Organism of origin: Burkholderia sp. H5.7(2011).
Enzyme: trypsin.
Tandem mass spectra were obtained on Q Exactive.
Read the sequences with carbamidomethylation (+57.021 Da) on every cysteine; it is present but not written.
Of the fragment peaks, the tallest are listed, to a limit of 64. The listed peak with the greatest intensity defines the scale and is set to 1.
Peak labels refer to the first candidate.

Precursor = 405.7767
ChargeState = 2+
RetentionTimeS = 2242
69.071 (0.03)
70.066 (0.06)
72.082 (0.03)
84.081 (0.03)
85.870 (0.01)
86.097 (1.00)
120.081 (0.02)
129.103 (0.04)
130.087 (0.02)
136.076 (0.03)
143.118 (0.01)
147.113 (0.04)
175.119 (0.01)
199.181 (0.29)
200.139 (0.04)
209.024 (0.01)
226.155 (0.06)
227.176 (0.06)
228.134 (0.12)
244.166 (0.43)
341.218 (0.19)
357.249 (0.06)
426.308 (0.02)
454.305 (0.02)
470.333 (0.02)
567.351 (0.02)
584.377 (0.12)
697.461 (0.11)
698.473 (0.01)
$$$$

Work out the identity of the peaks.
y1+ +K	147.113
y2+ +P	244.166
y3+ +L	357.249
y4+ +L	470.333
y5+ +N	584.377
y6+ +L	697.461
b2+ +IL	227.176
b3+ +N	341.218
b4+ +L	454.305
y1-H2O+	129.103
y1-NH3+	130.087
y2-H2O+	226.155
y5-NH3+	567.351
a2+	199.181
a4+	426.308
internal-LN-CO	200.139
internal-LN	228.134
P immonium	70.066
K-NH3 immonium	84.081
L/I immonium	86.097

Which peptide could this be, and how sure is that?
- ILNLLPK (0.99)

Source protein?
DEAD-box ATP-dependent RNA helicase RhpA (VL15_25405, A0A0J5WKL1, Burkholderia cepacia), residues 207 to 213; number of other genes with the same peptide: 20.

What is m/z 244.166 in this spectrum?
m/z 244.166 is labelled y2+, which refers to the last 2 residues (PK), charge 1+.

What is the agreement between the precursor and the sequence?
The m/z calculates to 405.7760, so the error is +1.7 ppm.